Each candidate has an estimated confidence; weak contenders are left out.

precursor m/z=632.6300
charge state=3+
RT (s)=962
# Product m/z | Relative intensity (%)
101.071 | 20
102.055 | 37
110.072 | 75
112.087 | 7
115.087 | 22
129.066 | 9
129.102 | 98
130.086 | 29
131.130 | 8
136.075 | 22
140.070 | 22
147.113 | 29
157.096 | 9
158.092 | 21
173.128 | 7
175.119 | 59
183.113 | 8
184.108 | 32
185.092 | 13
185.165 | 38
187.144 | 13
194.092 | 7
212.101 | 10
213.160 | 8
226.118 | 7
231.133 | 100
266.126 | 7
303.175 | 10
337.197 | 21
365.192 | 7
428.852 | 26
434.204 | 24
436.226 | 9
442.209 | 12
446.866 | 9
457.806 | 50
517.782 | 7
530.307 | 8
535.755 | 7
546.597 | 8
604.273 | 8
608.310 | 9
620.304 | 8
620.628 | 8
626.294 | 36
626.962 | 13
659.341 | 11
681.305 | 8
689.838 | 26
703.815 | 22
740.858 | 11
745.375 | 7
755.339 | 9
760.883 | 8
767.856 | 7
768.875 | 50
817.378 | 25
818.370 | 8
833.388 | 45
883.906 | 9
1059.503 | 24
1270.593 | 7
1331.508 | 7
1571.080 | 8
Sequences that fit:
  QTEGTYRPSSEEQVGAR isolated at M+1 [0.80]
  Q[Deamidated]TEGTYRPSSEEQVGAR [0.10]
A deamidated peptide is hard to tell from a heavier isotope of the unmodified one.
Protein's organism: Homo sapiens
Ion assignments, assuming the first: 175.119 -> y_1, 303.175 -> y_3, 530.307 -> y_5, 659.341 -> y_6, 1059.503 -> y_10, 608.310 -> y_11²⁺, 689.838 -> y_12²⁺, 768.875 -> y_14²⁺, 833.388 -> y_15²⁺, 883.906 -> y_16²⁺, 158.092 -> y_1-NH3, 212.101 -> b_2-H2O, 818.370 -> b_7-H2O, 101.071 -> a_1, 626.294 -> precursor-H2O³⁺, 102.055 -> imm(E), 112.087 -> imm(R-NH3), 136.075 -> imm(Y)

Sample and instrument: This sample is of Homo sapiens origin. Recorded for this sample: material: breast tumor biopsy tissue; clinical group: breast adenocarcinoma. Peptides were produced with trypsin as the protease. For these spectra the fragmentation method was HCD.